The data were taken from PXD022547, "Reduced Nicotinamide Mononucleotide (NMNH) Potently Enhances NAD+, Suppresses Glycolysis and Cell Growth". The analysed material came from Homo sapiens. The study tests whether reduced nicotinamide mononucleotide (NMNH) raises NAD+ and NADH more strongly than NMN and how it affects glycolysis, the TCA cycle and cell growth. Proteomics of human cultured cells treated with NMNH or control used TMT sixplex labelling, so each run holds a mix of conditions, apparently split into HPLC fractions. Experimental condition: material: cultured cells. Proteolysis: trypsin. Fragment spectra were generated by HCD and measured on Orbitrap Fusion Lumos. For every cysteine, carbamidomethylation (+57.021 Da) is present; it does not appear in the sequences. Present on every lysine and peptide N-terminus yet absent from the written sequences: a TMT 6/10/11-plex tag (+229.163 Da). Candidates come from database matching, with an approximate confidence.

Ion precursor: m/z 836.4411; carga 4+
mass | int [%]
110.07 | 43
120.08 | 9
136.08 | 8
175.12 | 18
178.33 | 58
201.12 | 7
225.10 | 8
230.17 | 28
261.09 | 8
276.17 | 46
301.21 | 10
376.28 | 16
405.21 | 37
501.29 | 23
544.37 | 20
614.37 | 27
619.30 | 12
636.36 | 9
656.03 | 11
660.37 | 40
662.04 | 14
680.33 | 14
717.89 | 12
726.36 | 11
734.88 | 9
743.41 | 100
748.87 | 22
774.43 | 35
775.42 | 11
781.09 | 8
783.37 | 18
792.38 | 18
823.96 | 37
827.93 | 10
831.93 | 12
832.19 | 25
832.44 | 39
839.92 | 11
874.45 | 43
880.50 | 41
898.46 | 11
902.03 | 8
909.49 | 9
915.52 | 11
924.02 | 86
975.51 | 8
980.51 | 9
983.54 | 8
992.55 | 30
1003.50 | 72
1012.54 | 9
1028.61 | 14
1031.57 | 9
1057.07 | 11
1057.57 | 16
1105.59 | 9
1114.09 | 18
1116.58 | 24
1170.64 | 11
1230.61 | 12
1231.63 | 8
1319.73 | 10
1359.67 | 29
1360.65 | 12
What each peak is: 175.12 [y1], 276.17 [y2], 405.21 [y3], 619.30 [y5], 1319.73 [y9], 660.37 [y9++], 717.89 [y10++], 774.43 [y11++], 823.96 [y12++], 880.50 [y13++], 924.02 [y14++], 992.55 [y15++], 662.04 [y15+++], 1057.07 [y16++], 1114.09 [y17++], 1170.64 [y18++], 301.21 [b1], 501.29 [b3], 614.37 [b4], 743.41 [b5], 874.45 [b6], 1003.50 [b7], 1116.58 [b8], 1230.61 [b9], 1359.67 [b10], 748.87 [b11++], 792.38 [b12++], 898.46 [b14++], 983.54 [y15-H2O++], 783.37 [b12-H2O++], 839.92 [b13-H2O++], 831.93 [precursor-H2O++++], 832.19 [precursor-NH3++++], 201.12 [internal SL], 225.10 [internal HS], 261.09 [internal EM], 110.07 [immonium H], 230.17 [intact tag], 832.44 [precursor-NH3++++ isotope], 1057.57 [y16++ isotope]
Top hit: AAELEMELNEHSLVIDTLKEVDETR, 0.99
Precursor mass error: -2.3 ppm | Intensity explained: 78% | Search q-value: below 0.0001 | From protein: Prefoldin subunit 2 (PFDN2, Q9UHV9) | Location: 44-68